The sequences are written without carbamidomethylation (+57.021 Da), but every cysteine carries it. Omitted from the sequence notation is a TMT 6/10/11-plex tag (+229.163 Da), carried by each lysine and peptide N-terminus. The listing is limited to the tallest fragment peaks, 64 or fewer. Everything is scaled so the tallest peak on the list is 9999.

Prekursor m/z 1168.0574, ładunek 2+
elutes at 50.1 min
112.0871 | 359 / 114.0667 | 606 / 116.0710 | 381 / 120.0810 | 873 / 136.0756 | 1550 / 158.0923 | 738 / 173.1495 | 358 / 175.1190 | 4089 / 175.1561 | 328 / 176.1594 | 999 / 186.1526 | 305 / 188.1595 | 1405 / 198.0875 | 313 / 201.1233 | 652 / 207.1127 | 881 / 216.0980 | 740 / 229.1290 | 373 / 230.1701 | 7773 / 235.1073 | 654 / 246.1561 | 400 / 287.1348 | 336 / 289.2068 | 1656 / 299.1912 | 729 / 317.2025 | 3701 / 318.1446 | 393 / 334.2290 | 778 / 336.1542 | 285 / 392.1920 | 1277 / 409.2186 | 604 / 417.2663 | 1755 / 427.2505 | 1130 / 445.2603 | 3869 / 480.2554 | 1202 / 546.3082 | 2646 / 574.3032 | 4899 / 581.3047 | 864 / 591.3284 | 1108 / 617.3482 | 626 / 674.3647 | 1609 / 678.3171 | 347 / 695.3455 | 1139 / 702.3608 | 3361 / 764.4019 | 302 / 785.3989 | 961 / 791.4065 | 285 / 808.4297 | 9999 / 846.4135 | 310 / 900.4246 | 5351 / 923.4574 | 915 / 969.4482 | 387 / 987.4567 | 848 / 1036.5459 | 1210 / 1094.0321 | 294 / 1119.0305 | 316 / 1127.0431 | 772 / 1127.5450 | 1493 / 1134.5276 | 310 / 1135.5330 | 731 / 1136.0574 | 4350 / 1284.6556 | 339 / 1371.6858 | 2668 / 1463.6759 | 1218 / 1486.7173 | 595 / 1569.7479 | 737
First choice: SQEQM[Oxidation]DSFTLDINTAYAR (confidence 0.99)
Chemical formula: C96[13C]4H156N25[15N]O36S
Theoretical neutral mass: 2334.1001 Da
Precursor error: +0.1 ppm
Matched intensity: 86%
Bonds covered: 16 of 17
Residues whose order the peaks leave open: F8-T9
Annotated peaks: y7 = 808.4297 | cleaved tag = 230.1701 | b6-CH4SO = 900.4246 | b3 = 574.3032 | parent-CH4SO²⁺ = 1136.0574 | y1 = 175.1190 | b2 = 445.2603 | b1 = 317.2025 | b4 = 702.3608 | y12 = 1371.6858 | a3 = 546.3082 | a2 = 417.2663 | a1 = 289.2068 | a4 = 674.3647 | Y immonium = 136.0756 | y3-NH3 = 392.1920 | b11-CH4SO = 1463.6759 | y9 = 1036.5459 | y4 = 480.2554 | y6 = 695.3455 | b2-H2O = 427.2505 | b5-CH4SO = 785.3989 | y8 = 923.4574 | int. SF-CO = 207.1127 | F immonium = 120.0810 | y5 = 581.3047 | b7-CH4SO = 987.4567 | int. NT = 216.0980 | y1-NH3 = 158.0923 | y14-CH4SO = 1569.7479 | int. SF = 235.1073 | y3 = 409.2186 | y13 = 1486.7173 | y2 = 246.1561 | int. SFT-H2O = 318.1446 | y2-NH3 = 229.1290 | R-NH3 immonium = 112.0871 | y6-NH3 = 678.3171 | y11 = 1284.6556 | int. NTA = 287.1348 | int. NT-H2O = 198.0875 | b8-CH4SO = 1134.5276 | int. SFT = 336.1542 | y7-NH3 = 791.4065

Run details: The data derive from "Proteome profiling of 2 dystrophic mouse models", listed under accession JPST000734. The material is from Mus musculus. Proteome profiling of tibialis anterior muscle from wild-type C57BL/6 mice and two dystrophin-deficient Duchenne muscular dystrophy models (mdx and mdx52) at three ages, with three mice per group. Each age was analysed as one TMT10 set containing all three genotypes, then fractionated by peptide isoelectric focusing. Sample conditions: strain: C57BL/6 background; material: tibialis anterior muscle; health: mixed: healthy and Duchenne muscular dystrophy models; time: 16 weeks of age; multiplexed genotypes: wild type, mdx, mdx52 (3 mice each); fraction: IEF fraction 14. The digest was prepared with trypsin. These are HCD spectra acquired on Q Exactive.